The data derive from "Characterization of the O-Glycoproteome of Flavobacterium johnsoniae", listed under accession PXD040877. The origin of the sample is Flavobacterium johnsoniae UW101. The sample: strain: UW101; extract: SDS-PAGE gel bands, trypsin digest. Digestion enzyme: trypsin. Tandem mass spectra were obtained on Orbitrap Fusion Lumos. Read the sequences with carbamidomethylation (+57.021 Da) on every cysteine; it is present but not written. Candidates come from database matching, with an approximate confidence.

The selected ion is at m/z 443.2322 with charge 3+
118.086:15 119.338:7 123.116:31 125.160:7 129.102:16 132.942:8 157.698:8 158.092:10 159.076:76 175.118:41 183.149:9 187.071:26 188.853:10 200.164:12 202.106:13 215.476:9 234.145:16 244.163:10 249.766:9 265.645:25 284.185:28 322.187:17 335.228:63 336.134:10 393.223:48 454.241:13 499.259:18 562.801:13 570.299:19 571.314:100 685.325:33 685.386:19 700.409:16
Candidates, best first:
- DAGGIRDIHAFR: confident, 99%
Precursor mass error: -3.4 ppm
From protein: Amino acid/peptide transporter (Fjoh_1420, A5FK23)
Location: 178-189
Protein's organism: Flavobacterium johnsoniae
Observed mass: 1326.675 Da
Peak annotations:
158.092	y(1)-17
159.076	a(2)
175.118	y(1)
187.071	b(2)
265.645	y(4)(2+)
322.187	y(2)
393.223	y(3)
562.801	y(10)-17(2+)
570.299	b(6)
571.314	y(10)(2+)
685.325	b(7)